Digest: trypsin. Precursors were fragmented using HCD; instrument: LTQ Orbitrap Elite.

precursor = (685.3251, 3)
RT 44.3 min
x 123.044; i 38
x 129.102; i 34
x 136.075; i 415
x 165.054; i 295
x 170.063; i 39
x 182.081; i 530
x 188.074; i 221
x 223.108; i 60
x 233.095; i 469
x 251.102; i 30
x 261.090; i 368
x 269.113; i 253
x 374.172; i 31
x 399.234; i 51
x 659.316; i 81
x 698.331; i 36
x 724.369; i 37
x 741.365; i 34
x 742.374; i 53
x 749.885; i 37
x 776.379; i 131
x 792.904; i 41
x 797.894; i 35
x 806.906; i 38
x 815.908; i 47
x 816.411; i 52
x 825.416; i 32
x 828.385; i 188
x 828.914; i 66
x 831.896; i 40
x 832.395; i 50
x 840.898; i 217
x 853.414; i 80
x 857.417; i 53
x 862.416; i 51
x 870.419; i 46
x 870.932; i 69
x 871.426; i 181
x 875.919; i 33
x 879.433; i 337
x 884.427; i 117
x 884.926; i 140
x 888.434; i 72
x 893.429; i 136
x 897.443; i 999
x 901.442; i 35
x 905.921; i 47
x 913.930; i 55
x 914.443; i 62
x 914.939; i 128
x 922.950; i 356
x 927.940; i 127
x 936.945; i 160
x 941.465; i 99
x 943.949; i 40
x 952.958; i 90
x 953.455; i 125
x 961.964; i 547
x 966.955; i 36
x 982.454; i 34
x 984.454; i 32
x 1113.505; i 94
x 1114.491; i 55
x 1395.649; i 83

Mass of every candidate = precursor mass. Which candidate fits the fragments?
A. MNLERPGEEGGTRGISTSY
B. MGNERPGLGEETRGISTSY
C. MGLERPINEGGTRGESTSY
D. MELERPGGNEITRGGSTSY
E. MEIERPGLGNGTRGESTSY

Option: D; peptide: MELERPGGNEITRGGSTSY. Count the b and y ions that match: 8 for A, 5 for B, 5 for C, 19 for D and 13 for E.

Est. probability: 0.99
Annotation: 897.443 y17 2+, 961.964 y18 2+, 182.081 y1, 233.095 a2, 136.075 immonium Y, 261.090 b2, 269.113 y2, 840.898 y16 2+, 828.385 y8, 936.945 b18 2+, 884.926 b17-NH3 2+, 893.429 b17 2+, 776.379 y15 2+, 927.940 b18-H2O 2+, 953.455 y18-NH3 2+, 884.427 b17-H2O 2+, 941.465 y9, 1113.505 b10, 952.958 y18-H2O 2+, 1395.649 y14, 659.316 b5, 888.434 y17-H2O 2+, 742.374 b13 2+, 399.234 LER internal, 832.395 y16-NH3 2+, 870.419 b8, 831.896 y16-H2O 2+, 698.331 y14 2+, 984.454 b9, 374.172 b3, 251.102 y2-H2O